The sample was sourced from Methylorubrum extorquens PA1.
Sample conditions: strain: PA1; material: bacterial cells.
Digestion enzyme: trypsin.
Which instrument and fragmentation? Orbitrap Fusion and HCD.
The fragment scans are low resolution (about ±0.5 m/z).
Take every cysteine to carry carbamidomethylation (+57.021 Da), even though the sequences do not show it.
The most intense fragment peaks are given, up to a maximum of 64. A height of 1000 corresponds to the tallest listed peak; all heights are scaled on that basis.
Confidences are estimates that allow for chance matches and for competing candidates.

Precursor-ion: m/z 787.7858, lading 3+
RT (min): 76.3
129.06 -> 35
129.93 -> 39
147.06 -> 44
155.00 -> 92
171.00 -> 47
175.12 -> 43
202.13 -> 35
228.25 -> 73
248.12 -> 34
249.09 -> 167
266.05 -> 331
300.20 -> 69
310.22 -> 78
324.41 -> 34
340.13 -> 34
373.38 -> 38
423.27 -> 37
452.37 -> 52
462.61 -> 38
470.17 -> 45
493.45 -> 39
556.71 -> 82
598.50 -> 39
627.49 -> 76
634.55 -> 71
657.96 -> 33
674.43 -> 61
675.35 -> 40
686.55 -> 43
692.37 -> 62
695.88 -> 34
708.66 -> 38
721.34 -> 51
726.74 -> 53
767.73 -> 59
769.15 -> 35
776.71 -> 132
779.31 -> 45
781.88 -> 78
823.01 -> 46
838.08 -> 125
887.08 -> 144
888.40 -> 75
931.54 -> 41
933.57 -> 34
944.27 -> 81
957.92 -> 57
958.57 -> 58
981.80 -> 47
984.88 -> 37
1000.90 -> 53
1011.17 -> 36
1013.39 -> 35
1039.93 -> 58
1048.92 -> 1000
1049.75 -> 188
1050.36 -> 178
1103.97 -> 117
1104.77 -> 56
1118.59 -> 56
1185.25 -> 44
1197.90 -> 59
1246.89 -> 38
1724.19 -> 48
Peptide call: HQPILVGTGSIEKSELIGELLK
Confidence: 0.90
Modified residues: none; Precursor error: +1.7 ppm; Explained intensity: 36%; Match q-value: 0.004; Precursor neutral mass: 2360.336 Da; Order not shown by the fragments: H1-Q2, P3-L5, V6-S10, I11-L21
Peak annotations:
- 129.06: y1-H2O
- 147.06: y1
- 248.12: b2-H2O
- 249.09: b2-NH3
- 266.05: b2
- 686.55: y12(2+)
- 781.88: parent-H2O(3+)
- 887.08: y17(2+)
- 1048.92: y20(2+)